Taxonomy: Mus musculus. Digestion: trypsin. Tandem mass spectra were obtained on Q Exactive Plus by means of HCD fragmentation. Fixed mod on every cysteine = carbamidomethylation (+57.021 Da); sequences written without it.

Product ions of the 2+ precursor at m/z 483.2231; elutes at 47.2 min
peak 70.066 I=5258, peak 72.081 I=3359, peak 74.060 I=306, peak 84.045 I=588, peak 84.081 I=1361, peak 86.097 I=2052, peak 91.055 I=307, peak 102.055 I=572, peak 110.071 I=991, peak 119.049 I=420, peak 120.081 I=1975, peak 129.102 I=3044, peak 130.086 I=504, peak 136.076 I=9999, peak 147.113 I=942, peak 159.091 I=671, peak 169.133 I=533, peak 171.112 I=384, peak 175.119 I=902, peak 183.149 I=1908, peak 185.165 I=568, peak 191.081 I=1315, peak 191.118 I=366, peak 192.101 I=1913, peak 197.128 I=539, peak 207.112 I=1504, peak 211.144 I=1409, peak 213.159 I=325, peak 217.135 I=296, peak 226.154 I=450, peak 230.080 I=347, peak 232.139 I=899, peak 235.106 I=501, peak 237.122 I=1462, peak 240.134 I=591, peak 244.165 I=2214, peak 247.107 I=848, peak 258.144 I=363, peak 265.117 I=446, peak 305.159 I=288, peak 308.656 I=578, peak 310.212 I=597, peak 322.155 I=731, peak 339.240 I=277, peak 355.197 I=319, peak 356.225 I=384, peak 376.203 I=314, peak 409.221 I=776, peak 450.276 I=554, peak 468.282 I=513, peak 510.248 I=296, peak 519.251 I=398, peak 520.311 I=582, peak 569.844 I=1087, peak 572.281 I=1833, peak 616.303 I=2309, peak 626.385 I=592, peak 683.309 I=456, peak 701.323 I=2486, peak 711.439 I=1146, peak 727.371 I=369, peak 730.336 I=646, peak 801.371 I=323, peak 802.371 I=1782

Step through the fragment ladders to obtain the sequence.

Charge 2+ and m/z 483.2231 put the neutral mass of the precursor at 964.432 Da.

Take water plus a proton (19.018) as the start and read the y series from the C-terminus:
y1 175.119: +156.101 = R
y3 409.221: +234.102 = tentatively A + Y, or F + S, or H + P, order unknown
y4 572.281: +163.060 = Y
y5 701.323: +129.042 = E
y6 802.371: +101.048 = T
Gap from the last y ion to MH+: 163.07 = Y

Putting the steps together: YTEY(234.102 Da)R. This is not a full sequence.

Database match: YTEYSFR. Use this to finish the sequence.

SF weighs 234.100, for the gap of 234.102.
Whole peptide: calculated 964.429 Da, measured 964.432.

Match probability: 0.99
Peak assignments:
ion	m/z
y1+	175.119
y3+	409.221
y4+	572.281
y5+	701.323
y6+	802.371
b2+	265.117
y2-NH3+	305.159
y5-H2O+	683.309
b2-H2O+	247.107
a2+	237.122
imm. T	74.060
imm. E-H2O	84.045
imm. E	102.055
imm. F	120.081
imm. Y	136.076